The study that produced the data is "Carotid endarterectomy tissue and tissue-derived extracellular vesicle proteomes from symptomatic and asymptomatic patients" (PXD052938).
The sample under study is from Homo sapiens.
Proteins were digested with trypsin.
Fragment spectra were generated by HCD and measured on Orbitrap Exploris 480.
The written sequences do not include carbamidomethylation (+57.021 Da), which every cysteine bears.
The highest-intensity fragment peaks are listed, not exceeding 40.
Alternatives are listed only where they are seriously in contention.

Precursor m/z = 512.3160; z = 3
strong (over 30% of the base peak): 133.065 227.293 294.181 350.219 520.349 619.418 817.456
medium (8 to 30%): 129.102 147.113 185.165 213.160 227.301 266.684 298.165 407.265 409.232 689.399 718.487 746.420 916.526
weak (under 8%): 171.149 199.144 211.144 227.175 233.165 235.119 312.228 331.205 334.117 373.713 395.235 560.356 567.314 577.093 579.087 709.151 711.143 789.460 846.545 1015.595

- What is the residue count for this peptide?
  Peptide length = 14 residues.

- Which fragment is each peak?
  129.102 = y1-H2O, 147.113 = y1, 171.149 = int VV-CO, 185.165 = a2, 199.144 = int VV, 211.144 = int PL, 213.160 = b2, 227.175 = int II, 235.119 = int HP, 294.181 = y2, 312.228 = int VVI, 350.219 = b3, 373.713 = b7++, 407.265 = y3, 409.232 = b8++, 520.349 = y4, 560.356 = b5, 567.314 = int PLEGAV, 619.418 = y5, 689.399 = b6, 718.487 = y6, 746.420 = b7, 789.460 = a8, 817.456 = b8, 846.545 = y8, 916.526 = b9, 1015.595 = b10

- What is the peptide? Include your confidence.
  VLHPLEGAVVIIFK - secure

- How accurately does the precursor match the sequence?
  The calculated m/z comes out at 512.3167, for an error of -1.4 ppm.

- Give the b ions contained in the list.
  b2, b3, b5, b6, b7, b8, b9 and b10.

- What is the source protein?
  CD166 antigen (ALCAM, Q13740), residues 176 to 189.

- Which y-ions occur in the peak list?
  y1, y2, y3, y4, y5, y6 and y8.